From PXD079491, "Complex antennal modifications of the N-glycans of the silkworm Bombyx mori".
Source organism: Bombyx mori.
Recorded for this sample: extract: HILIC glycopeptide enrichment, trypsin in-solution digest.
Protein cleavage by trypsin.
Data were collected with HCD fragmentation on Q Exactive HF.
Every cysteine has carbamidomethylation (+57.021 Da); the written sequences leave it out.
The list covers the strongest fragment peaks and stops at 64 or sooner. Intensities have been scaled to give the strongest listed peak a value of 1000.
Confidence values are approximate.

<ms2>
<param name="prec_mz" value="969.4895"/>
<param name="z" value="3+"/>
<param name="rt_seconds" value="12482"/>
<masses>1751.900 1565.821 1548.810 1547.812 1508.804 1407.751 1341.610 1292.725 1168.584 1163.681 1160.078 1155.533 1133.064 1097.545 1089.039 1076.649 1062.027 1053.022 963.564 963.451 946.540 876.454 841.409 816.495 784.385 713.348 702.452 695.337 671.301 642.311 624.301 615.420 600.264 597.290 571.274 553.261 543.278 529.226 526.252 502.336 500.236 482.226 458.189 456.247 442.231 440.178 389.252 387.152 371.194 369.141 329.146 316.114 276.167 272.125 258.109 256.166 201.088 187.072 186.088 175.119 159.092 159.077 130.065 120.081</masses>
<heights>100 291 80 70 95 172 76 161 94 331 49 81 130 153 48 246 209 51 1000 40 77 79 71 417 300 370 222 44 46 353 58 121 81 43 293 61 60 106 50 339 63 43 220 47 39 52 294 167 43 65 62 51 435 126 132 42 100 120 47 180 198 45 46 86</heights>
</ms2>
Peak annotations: 963.564 [y(8)+] | 276.167 [y(2)+] | 816.495 [y(7)+] | 713.348 [b(8)+] | 642.311 [b(7)+] | 502.336 [y(4)+] | 1163.681 [y(10)+] | 784.385 [b(9)+] | 389.252 [y(3)+] | 571.274 [b(6)+] | 1565.821 [y(14)+] | 1076.649 [y(9)+] | 702.452 [y(6)+] | 458.189 [b(5)+] | 1062.027 [y(19)++] | 159.092 [imm W] | 175.119 [y(1)+] | 1407.751 [y(12)+] | 387.152 [b(4)+] | 1292.725 [y(11)+] | 1097.545 [y(20)++] | 258.109 [b(3)+] | 1133.064 [y(21)++] | 272.125 [internal AEA] | 615.420 [y(5)+] | 187.072 [b(2)+] | 1751.900 [y(15)+] | 201.088 [internal AE] | 1508.804 [y(13)+] | 1168.584 [y(22)++] | 120.081 [imm F] | 1155.533 [b(13)+] | 1548.810 [y(14)-H2O+ M+1] | 876.454 [y(15)++] | 946.540 [y(8)-NH3+] | 1341.610 [b(14)+] | 841.409 [b(10)+] | 1547.812 [y(14)-H2O+] | 369.141 [b(4)-H2O+] | 329.146 [internal AAGE] | 553.261 [b(6)-H2O+] | 543.278 [a(6)+] | 624.301 [b(7)-H2O+] | 440.178 [b(5)-H2O+] | 316.114 [internal DAE] | 1053.022 [y(19)-H2O++] | 1160.078 [y(22)-NH3++] | 1089.039 [y(20)-NH3++] | 186.088 [internal GQ] | 159.077 [a(2)+] | 695.337 [b(8)-H2O+] | 256.166 [internal ALA]
Candidate sequences:
1. ADAEALAAAGEGQWGTDESIFNSILITR (0.99)
PTMs: none; Mass error: +12.8 ppm; Share of listed intensity explained: 93%; Bond coverage: 24 of 27; Neutral mass: 2905.447 Da